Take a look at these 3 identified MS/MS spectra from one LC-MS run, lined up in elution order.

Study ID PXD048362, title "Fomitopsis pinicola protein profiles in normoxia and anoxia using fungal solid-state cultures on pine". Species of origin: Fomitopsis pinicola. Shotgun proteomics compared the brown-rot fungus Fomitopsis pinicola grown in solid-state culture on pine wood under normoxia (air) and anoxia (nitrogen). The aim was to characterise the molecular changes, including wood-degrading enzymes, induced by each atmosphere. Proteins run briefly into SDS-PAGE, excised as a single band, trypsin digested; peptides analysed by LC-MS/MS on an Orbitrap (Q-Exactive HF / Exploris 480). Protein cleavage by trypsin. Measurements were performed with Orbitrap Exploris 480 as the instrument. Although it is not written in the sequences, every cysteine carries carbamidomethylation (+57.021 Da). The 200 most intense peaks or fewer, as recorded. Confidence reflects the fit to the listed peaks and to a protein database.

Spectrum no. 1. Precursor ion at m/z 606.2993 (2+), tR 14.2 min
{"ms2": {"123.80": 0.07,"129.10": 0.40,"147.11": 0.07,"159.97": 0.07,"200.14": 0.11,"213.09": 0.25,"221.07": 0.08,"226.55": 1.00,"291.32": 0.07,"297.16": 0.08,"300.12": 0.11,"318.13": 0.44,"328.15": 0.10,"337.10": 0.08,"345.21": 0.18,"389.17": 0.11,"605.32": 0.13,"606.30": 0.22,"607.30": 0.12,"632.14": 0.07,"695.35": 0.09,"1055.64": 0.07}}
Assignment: AKPETPAQAPDS, 85%; alternatively something else, 15%
Molecular formula: C51H82N14O20 | Precursor mass error: +0.9 ppm | Matched intensity: 26% | From protein: DUF3074 domain-containing protein (FOMPIDRAFT_1136399, S8F313) | Observed mass: 1210.584 Da | Residues the ladder does not order: A1-K2, P3-Q8, D11-S12
Peak assignments:
m/z 200.14: b2
m/z 221.07: y2
m/z 297.16: internal PAQ
m/z 300.12: y3-H2O
m/z 318.13: y3
m/z 328.15: internal PET
m/z 389.17: y4

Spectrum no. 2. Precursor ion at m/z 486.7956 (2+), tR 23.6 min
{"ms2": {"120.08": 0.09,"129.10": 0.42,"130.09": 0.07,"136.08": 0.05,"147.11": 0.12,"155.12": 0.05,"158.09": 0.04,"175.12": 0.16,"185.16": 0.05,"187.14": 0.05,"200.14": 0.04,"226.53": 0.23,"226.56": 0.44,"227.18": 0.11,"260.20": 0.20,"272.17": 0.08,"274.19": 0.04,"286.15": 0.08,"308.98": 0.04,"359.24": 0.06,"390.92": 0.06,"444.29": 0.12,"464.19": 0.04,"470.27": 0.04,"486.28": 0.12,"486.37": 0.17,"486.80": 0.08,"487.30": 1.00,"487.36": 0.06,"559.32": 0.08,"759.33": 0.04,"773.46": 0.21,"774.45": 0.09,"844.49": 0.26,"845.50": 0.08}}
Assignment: KATIDGLVR, 95%
Molecular formula: C42H77N13O13 | Precursor mass error: +0.3 ppm | Matched intensity: 23% | From protein: Uncharacterized protein (FOMPIDRAFT_97285, S8ECV4) | Observed mass: 971.577 Da | Residues the ladder does not order: T3-I4, G6-L7
Peak assignments:
m/z 158.09: y1-NH3
m/z 175.12: y1
m/z 200.14: b2
m/z 274.19: y2
m/z 444.29: y4
m/z 486.80: precursor(2+)
m/z 559.32: y5
m/z 773.46: y7
m/z 774.45: y7 M+1
m/z 844.49: y8

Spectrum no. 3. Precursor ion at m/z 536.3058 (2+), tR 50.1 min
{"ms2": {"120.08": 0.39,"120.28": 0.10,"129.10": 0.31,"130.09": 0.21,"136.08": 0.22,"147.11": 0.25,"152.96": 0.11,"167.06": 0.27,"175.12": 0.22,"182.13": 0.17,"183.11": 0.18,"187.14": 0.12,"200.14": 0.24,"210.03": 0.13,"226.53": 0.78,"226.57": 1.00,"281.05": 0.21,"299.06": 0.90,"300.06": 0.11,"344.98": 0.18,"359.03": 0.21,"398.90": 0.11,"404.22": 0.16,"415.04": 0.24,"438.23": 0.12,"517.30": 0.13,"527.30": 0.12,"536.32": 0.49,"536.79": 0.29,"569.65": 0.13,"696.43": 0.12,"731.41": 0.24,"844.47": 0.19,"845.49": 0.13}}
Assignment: QVLDVLQEK, 90%
Molecular formula: C47H82N12O16 | Precursor mass error: -0.1 ppm | Matched intensity: 22% | From protein: Translation initiation factor eIF2B subunit gamma (FOMPIDRAFT_1030698, S8E927) | Observed mass: 1070.597 Da | Residues the ladder does not order: Q1-V2, D4-V5, Q7-E8
Peak assignments:
m/z 129.10: y1-H2O
m/z 130.09: y1-NH3
m/z 147.11: y1
m/z 200.14: a2
m/z 404.22: y3
m/z 438.23: b4-H2O
m/z 517.30: y4
m/z 527.30: precursor-H2O(2+)
m/z 731.41: y6
m/z 844.47: y7